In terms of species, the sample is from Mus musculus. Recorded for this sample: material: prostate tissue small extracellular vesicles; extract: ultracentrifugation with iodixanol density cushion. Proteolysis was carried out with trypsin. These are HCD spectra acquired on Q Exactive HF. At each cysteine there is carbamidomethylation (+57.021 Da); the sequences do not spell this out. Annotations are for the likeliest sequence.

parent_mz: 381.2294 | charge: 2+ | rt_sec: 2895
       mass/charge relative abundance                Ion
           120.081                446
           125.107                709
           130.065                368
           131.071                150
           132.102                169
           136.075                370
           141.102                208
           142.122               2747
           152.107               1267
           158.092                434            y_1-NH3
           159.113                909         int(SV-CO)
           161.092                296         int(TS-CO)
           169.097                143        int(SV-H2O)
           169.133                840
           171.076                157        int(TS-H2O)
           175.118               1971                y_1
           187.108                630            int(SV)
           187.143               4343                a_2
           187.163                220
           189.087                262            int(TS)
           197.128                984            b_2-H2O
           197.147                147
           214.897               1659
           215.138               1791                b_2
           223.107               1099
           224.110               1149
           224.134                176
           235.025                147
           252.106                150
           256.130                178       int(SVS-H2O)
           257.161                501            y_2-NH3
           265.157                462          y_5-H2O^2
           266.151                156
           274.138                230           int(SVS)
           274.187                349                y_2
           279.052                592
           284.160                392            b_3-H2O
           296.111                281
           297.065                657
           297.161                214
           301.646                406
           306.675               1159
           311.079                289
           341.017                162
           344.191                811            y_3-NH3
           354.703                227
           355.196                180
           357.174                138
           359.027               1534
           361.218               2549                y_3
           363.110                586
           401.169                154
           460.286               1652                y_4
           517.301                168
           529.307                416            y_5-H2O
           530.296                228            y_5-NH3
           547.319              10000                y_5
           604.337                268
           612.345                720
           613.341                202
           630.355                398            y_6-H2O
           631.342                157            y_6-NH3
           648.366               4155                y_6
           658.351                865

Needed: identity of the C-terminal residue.
Arginine (R).

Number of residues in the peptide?
Length: 7 residues.

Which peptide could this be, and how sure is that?
- LTSVSVR (firm, 99%)

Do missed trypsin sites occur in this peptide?
None.

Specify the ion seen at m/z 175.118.
The ion y_1 gives the peak at m/z 175.118; it corresponds to the last residue (R), charge 1+.